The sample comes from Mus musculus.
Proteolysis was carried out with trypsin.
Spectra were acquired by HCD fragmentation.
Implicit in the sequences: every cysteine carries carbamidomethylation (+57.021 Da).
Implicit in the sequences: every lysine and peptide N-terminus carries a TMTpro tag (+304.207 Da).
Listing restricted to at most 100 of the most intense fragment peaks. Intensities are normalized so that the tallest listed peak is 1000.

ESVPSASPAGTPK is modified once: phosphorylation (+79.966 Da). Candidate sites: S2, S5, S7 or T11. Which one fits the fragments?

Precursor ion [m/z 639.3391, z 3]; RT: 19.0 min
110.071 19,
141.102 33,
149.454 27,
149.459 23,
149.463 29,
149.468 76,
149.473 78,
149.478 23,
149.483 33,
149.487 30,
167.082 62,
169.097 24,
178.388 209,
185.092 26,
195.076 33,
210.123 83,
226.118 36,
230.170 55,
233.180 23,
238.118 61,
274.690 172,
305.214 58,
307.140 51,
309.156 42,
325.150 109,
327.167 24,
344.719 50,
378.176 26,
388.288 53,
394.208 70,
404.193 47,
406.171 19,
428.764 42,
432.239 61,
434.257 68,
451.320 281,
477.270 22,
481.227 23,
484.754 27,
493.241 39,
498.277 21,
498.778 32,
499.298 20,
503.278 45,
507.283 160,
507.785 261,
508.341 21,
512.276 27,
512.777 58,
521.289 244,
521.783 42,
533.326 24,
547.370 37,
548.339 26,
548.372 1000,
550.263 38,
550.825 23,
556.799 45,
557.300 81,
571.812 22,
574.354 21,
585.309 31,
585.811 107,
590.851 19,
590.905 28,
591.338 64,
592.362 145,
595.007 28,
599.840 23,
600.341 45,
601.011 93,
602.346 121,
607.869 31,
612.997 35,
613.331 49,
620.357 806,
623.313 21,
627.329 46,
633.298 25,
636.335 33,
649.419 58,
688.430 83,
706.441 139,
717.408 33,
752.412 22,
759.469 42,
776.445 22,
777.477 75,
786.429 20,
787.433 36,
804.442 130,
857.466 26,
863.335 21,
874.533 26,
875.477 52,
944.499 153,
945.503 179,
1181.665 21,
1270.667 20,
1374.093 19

S7 is the modified position, so the peptide reads ESVPSAS(ph)PAGTPK. Putting the modification on S7 matches b5 at 804.442 and b6 at 875.477; putting it on S5 does not. Ion(s) y3 at 649.419, y4 at 706.441 and y5 at 777.477: match for S7, no match for T11. Compatible with b2 at 521.289, b3 at 620.357 and b5 at 804.442: S7. Not compatible: S2.

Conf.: 0.99
Explained peaks: 141.10 PA-CO internal | 167.08 PS-H2O internal | 169.10 PA internal | 185.09 PS internal | 226.12 PAG internal | 274.69 y2^2+ | 305.21 whole tag | 327.17 PAGT internal | 344.72 y4-H2O^2+ | 428.76 y6-H2O^2+ | 434.26 b1 | 451.32 y1 | 503.28 b2-H2O | 521.29 b2 | 548.37 y2 | 592.36 a3 | 599.84 y10-H3PO4^2+ | 602.35 b3-H2O | 620.36 b3 | 649.42 y3 | 688.43 y4-H2O | 706.44 y4 | 717.41 b4 | 759.47 y5-H2O | 776.45 a5 | 777.48 y5 | 786.43 b5-H2O | 804.44 b5 | 857.47 b6-H2O | 874.53 y6 | 875.48 b6 | 944.50 b7-H3PO4 | 945.50 b7-H3PO4 iso1 | 1270.67 b11-H3PO4